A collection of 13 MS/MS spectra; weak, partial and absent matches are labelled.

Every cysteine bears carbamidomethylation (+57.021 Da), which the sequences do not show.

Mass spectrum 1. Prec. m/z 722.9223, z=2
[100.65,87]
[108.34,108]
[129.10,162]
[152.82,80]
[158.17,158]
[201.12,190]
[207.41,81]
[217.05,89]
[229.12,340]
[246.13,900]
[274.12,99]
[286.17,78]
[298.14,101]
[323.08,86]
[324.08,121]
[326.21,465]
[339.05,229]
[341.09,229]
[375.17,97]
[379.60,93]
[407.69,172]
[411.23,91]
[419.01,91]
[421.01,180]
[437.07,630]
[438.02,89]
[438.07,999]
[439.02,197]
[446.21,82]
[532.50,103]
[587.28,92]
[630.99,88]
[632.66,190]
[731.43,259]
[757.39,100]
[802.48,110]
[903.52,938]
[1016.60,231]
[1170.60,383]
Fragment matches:
731.43: y6
802.48: y7 +A
903.52: y8 +T
1016.60: y9 +L
229.12: b2 +VE
129.10: y1-H2O
298.14: b3-H2O
411.23: b4-H2O
201.12: a2
286.17: internal-LTA
Best candidate: VESLLTAISEVRK (confidence 90%)
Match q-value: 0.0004 | From protein: RPA-related protein RADX (RADX, Q6NSI4) | Organism: Homo sapiens

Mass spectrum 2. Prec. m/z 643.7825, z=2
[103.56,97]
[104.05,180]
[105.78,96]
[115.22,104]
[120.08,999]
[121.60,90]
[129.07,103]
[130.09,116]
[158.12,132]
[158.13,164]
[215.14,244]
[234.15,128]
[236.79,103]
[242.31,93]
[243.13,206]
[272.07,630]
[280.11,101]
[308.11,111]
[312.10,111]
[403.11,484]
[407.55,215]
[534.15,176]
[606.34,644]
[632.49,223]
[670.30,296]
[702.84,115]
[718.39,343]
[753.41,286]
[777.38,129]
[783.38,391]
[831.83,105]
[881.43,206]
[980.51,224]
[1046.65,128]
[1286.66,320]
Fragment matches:
234.15: y2 +SK
606.34: y6
753.41: y7 +F
272.07: b2 +(-17.03)-QC
403.11: b3 +M
534.15: b4 +M
130.09: y1-NH3
215.14: internal-TL
104.05: imm. M
120.08: imm. F
Best candidate: (-17.03)-QCMMFSATLSK (confidence 99%)
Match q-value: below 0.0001 | From protein: ATP-dependent RNA helicase DDX39A (DDX39A, O00148) | Organism: Homo sapiens

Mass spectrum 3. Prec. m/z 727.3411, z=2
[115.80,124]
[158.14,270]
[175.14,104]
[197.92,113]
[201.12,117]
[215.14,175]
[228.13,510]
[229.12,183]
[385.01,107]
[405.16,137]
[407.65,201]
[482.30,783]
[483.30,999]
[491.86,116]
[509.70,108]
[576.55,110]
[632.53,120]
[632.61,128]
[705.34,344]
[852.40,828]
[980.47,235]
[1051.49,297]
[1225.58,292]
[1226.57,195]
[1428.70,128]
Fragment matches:
705.34: y5
852.40: y6 +F
980.47: y7 +Q
1051.49: y8 +A
1225.58: y10 +SS
229.12: b2 +LD
201.12: a2
Best candidate: LDSSAQFGYYFR (confidence 90%)
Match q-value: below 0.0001 | From protein: DNA mismatch repair protein Msh2 (MSH2, P43246) | Organism: Homo sapiens

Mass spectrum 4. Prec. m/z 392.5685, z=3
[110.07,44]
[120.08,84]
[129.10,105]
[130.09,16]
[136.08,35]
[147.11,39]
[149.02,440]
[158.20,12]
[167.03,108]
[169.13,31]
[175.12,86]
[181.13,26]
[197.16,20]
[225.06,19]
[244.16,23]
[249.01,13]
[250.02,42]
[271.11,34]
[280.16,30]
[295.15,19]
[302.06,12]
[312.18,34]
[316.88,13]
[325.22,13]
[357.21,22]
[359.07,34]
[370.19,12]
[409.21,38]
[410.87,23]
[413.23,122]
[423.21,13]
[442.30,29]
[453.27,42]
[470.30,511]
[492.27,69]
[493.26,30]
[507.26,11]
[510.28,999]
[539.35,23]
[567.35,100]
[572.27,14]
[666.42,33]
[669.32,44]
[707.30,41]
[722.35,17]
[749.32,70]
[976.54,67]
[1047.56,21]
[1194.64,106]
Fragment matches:
175.12: y1 +R
312.18: y2 +H
413.23: y3 +T
510.28: y4 +P
357.21: b3 +KVE
470.30: b4 +L
567.35: b5 +P
666.42: b6 +V
295.15: y2-NH3
492.27: y4-H2O
493.26: y4-NH3
453.27: b4-NH3
442.30: a4
539.35: a5
110.07: imm. H
Best candidate: KVELPVPTHR (confidence 99%)
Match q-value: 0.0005 | From protein: Large ribosomal subunit protein uL4m (MRPL4, Q9BYD3) | Organism: Homo sapiens

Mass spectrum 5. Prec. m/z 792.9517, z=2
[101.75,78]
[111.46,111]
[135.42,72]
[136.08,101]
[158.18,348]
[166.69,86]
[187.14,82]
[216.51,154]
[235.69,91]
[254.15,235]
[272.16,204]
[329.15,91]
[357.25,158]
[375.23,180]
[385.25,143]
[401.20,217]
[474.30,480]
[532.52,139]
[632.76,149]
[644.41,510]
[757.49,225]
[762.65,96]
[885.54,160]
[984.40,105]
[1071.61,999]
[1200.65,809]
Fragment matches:
1200.65: y11
272.16: b3 +ALS
385.25: b4 +L
254.15: b3-H2O
357.25: a4
Best candidate: ALSLARALEEALEAK (confidence 60%)

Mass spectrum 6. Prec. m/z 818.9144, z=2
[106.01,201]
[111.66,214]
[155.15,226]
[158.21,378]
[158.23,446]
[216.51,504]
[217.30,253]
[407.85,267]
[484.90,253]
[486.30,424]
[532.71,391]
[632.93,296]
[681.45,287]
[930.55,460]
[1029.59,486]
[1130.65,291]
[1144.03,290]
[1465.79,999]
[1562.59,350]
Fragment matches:
486.30: y4
930.55: y8
1029.59: y9 +V
1130.65: y10 +T
Best candidate: TCNMTVLSMLPTLR (confidence 90%)
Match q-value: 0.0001 | From protein: Peroxisomal biogenesis factor 3 (PEX3, P56589) | Organism: Homo sapiens

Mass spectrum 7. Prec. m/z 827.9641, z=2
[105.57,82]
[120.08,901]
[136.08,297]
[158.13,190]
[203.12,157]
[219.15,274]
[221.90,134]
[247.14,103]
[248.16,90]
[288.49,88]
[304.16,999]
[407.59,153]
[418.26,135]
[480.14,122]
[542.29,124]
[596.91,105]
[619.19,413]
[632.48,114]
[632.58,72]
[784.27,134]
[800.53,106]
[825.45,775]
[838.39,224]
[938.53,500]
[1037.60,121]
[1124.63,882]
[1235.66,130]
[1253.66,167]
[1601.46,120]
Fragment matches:
418.26: y4
825.45: y7 +PYF
938.53: y8 +L
1037.60: y9 +V
1124.63: y10 +S
304.16: b3 +GVF
1235.66: y11-NH3
219.15: internal-VF-CO
247.14: internal-VF
120.08: imm. F
136.08: imm. Y
Best candidate: GVFVQSVLPYFVATK (confidence 90%)
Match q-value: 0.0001 | From protein: Very-long-chain 3-oxoacyl-CoA reductase (HSD17B12, Q53GQ0) | Organism: Homo sapiens

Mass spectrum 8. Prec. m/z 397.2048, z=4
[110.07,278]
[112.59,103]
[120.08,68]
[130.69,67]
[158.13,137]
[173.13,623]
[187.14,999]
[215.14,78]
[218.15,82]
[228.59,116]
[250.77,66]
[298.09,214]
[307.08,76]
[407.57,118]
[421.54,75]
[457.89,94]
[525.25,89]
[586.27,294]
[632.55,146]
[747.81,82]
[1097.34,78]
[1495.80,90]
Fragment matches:
218.15: y2 +AK
525.25: y4 +FC
586.27: y9++
457.89: y11+++ +SL
215.14: b2 +TL
187.14: a2
298.09: internal-CH
110.07: imm. H
120.08: imm. F
Best candidate: TLSLCHVIHFCAK (confidence 90%)
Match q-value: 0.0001 | From protein: Small ribosomal subunit protein mS29 (DAP3, P51398) | Organism: Homo sapiens

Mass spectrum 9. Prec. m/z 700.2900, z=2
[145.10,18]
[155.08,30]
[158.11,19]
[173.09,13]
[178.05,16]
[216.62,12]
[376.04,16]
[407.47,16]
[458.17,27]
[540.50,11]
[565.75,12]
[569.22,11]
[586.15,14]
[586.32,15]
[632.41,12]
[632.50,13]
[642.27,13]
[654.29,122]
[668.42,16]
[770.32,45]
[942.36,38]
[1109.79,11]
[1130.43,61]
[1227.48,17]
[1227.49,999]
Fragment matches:
642.27: y5
770.32: y6 +Q
942.36: y8 +GD
1130.43: y10 +GM
1227.49: y11 +P
173.09: b2 +TA
155.08: b2-H2O
145.10: a2
458.17: internal-PGMGD
Best candidate: TAPGMGDQSGCYR (confidence 90%)
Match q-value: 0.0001

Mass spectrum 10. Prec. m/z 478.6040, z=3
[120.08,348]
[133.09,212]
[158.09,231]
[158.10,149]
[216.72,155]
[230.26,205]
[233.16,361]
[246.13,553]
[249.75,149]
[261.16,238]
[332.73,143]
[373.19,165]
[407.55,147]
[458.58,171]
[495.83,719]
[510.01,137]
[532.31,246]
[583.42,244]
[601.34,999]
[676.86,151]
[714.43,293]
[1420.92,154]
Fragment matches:
601.34: y5
714.43: y6 +I
373.19: b3 +CLV
246.13: a2
120.08: imm. F
Best candidate: CLVFSLIGLHFK (confidence 90%)
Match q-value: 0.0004

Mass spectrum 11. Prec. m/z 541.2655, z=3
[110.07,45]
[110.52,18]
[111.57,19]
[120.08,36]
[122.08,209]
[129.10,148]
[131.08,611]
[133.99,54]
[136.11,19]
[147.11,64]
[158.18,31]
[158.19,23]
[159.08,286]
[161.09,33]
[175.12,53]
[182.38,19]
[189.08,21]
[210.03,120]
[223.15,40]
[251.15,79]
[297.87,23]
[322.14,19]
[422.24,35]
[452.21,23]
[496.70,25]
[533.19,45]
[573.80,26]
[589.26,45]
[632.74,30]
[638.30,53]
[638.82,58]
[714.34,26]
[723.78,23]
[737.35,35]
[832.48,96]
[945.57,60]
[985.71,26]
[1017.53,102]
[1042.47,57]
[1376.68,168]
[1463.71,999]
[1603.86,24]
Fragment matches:
147.11: y1 +K
422.24: y3 +FQ
573.80: y9++
1376.68: y11 +TE
1463.71: y12 +S
159.08: b2 +SA
129.10: y1-H2O
131.08: a2
120.08: imm. F
Best candidate: SASTEELRNPDFQK (confidence 90%)
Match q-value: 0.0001 | From protein: KN motif and ankyrin repeat domain-containing protein 1 (KANK1, Q14678) | Organism: Homo sapiens

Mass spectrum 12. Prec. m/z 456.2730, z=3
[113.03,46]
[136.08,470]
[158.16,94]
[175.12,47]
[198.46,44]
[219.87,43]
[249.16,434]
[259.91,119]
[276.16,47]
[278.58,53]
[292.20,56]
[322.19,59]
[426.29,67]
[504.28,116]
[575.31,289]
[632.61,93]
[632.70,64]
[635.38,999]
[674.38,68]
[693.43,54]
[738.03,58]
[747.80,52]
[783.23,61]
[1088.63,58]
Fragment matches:
175.12: y1 +R
276.16: y2 +T
504.28: y4 +VE
575.31: y5 +A
674.38: y6 +V
693.43: b8
Best candidate: LGGIPVGVVAVETR (confidence 90%)
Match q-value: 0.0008 | From protein: Acetyl-CoA carboxylase 1 (ACACA, Q13085) | Organism: Homo sapiens

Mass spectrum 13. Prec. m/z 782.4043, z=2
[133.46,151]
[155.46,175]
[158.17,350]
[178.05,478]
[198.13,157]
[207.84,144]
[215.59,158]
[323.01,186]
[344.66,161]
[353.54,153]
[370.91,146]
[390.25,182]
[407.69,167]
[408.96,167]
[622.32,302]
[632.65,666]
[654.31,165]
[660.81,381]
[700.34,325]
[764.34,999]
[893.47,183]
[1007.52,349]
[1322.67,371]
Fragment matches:
622.32: y5
893.47: y8 +GTL
1007.52: y9 +N
1322.67: y12 +DSI
654.31: b6-NH3
Best candidate: QIDSINGTLPSYQK (confidence 90%)
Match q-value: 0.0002 | From protein: Intersectin-2 (ITSN2, Q9NZM3) | Organism: Homo sapiens

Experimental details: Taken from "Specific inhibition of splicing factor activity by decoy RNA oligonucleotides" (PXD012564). The sample under study is from Homo sapiens. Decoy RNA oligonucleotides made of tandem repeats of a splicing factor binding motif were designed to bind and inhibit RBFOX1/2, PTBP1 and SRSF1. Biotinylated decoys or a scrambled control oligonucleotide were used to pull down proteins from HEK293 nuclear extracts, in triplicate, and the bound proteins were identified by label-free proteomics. Proteins were cut into peptides with trypsin. MS/MS acquired on Q Exactive. Fragments with a clear isotope pattern were recalculated as singly charged ions.